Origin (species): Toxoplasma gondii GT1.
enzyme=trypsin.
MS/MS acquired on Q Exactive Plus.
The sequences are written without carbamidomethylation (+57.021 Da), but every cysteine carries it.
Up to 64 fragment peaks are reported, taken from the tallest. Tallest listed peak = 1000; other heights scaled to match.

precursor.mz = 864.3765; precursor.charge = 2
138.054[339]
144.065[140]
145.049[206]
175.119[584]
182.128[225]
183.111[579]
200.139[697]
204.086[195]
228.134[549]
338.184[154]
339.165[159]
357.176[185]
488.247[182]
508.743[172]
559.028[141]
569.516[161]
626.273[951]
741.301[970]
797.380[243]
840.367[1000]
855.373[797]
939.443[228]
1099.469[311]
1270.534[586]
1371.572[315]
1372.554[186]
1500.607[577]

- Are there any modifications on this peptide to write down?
  No modification to report.

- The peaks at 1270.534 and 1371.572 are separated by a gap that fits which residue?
  Gap of 101.038 observed, consistent with residue mass 101.048 for threonine (T).

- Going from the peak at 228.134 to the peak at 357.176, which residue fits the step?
  For a gap of 129.042, the match is glutamate (E), with residue mass 129.043.

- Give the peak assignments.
  y1 +R (175.12); y2 +Y (338.18); y5 +CGA (626.27); y6 +D (741.30); y7 +V (840.37); y8 +V (939.44); y9 +C (1099.47); y11 +GN (1270.53); y12 +T (1371.57); y13 +E (1500.61); b2 +QV (228.13); b3 +E (357.18); b3-18 (339.17); b13-18 (1372.55); a2 (200.14); prec-18^2+ (855.37)

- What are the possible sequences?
  QVETGNCVVDCGAYR (prob. 99%)